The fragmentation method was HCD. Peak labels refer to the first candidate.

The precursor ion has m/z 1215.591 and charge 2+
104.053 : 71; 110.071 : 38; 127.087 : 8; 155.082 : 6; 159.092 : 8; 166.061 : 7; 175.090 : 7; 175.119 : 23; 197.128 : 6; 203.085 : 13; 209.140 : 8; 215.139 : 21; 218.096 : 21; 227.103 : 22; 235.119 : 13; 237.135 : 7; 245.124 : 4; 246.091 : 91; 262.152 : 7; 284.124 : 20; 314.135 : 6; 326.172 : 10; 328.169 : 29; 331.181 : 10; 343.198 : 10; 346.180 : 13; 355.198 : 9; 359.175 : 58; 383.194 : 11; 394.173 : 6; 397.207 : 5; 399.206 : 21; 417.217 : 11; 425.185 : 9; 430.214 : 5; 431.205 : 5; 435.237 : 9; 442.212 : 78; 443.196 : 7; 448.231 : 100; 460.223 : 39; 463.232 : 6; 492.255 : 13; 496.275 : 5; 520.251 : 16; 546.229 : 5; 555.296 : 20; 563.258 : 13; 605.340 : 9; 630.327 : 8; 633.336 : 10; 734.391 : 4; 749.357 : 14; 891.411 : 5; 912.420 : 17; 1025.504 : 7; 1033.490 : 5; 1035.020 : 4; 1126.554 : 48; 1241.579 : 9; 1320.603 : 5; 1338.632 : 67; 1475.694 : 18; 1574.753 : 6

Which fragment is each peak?
* 448.231 = y3
* 246.091 = b2
* 442.212 = b4-H2O
* 104.053 = immonium M
* 1338.632 = y11
* 359.175 = b3
* 1126.554 = y9
* 460.223 = b4
* 110.071 = immonium H
* 328.169 = MLT-H2O internal
* 175.119 = y1
* 227.103 = PE internal
* 218.096 = a2
* 215.139 = LT internal
* 284.124 = GPE internal
* 555.296 = b5-H2O
* 1475.694 = y12
* 912.420 = y7
* 749.357 = y6
* 563.258 = y4
* 346.180 = MLT internal
* 235.119 = HP internal
* 383.194 = GPEV internal
* 326.172 = PEV internal
* 331.181 = a3
* 1241.579 = y10
* 630.327 = b6
* 127.087 = GP-CO internal
* 159.092 = immonium W
* 209.140 = VH-CO internal
* 1025.504 = y8
* 262.152 = y2
* 237.135 = VH internal
* 463.232 = PEVH internal
* 197.128 = LT-H2O internal
* 314.135 = PDT internal
* 155.082 = GP internal
* 1574.753 = y13
* 397.207 = LGPE internal
* 431.205 = y3-NH3
* 546.229 = y4-NH3
* 245.124 = y2-NH3

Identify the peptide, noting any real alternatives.
#1 [Carbamyl]-AMLTLGPEVHPDTIYSVDWSR	very high

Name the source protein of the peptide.
Coronin-1A (CORO1A, P31146), residues 166 to 186.